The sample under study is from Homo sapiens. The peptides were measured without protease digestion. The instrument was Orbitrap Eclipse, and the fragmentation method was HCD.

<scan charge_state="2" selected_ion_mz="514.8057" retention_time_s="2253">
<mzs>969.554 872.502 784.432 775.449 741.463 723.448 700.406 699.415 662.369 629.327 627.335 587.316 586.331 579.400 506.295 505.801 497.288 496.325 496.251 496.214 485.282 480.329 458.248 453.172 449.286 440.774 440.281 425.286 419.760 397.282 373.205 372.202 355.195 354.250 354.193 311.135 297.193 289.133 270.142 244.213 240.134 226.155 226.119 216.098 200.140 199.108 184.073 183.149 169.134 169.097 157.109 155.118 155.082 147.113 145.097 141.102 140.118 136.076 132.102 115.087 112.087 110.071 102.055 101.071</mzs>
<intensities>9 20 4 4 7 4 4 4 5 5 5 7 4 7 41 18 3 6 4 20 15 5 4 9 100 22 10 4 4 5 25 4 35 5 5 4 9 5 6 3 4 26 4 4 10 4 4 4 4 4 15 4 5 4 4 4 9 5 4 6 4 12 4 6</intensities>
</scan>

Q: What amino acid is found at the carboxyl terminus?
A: M, methionine.

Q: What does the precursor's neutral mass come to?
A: That works out to 1027.597 Da: (m/z − 1.00728) × 2.

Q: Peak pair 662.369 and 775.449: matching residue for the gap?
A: The gap equals 113.080 and corresponds to leucine or isoleucine (L/I), which has a residue mass of 113.084.

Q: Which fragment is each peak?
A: 112.09: imm R-NH3, 289.13: y2-NH3, 440.28: b8++, 480.33: b4, 505.80: precursor-H2O++, 506.30: precursor-NH3++, 579.40: b5, 662.37: y6, 723.45: b7, 775.45: y7, 872.50: y8

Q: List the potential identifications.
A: RPLLVGSRM
Reliability: 99%
Other contenders: none in contention

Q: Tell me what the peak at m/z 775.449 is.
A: The signal at m/z 775.449 is annotated y7: the last 7 residues (LLVGSRM), charge 1+.